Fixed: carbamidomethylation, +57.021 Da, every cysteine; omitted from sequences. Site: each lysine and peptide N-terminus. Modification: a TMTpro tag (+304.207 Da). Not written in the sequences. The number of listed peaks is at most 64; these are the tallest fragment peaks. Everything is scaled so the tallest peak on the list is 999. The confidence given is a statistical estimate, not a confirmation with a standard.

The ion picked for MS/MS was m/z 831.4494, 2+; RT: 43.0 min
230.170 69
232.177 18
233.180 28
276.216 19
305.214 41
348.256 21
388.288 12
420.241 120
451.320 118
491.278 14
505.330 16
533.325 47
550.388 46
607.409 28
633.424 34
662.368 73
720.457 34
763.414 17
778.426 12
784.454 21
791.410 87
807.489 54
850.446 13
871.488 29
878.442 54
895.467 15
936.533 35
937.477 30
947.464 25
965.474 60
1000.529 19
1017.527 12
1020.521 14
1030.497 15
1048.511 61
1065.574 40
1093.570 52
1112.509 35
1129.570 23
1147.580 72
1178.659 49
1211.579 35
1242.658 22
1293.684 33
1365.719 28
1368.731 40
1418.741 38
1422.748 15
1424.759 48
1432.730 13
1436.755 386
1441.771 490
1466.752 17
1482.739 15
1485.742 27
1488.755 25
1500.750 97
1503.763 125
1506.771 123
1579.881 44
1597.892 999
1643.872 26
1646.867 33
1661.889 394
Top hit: DIEESSM[+15.9949]VK
Match probability: 0.99
Modified residues: oxidation on M7
Formula: C58[13C]14H122N12[15N]4O25S
Mass error: +0.2 ppm
Matched intensity: 37%
Protein match: Neurofilament medium polypeptide (Nefm, P12839)
Protein's organism: Rattus norvegicus
Peak labels: {"305.21": "whole tag", "420.24": "b1", "451.32": "y1", "505.33": "a2", "533.33": "b2", "550.39": "y2", "633.42": "y3-CH4SO", "662.37": "b3", "720.46": "y4-CH4SO", "763.41": "a4", "784.45": "y4", "791.41": "b4", "807.49": "y5-CH4SO", "850.45": "a5", "871.49": "y5", "878.44": "b5", "936.53": "y6-CH4SO", "937.48": "a6", "947.46": "b6-H2O", "965.47": "b6", "1000.53": "y6", "1048.51": "b7-CH4SO", "1065.57": "y7-CH4SO", "1112.51": "b7", "1129.57": "y7", "1147.58": "b8-CH4SO", "1178.66": "y8-CH4SO", "1211.58": "b8", "1242.66": "y8", "1661.89": "precursor"}

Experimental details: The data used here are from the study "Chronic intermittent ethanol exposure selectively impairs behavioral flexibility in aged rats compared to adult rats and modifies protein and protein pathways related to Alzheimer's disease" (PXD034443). Sample species: Rattus norvegicus. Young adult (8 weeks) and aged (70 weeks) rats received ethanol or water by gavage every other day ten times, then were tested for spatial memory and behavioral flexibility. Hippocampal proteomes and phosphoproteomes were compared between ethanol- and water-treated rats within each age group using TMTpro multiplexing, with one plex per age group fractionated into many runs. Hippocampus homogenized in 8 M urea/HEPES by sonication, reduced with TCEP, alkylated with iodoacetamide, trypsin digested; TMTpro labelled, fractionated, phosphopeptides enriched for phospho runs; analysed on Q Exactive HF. The peptides result from digestion with trypsin. Instrument | Q Exactive HF.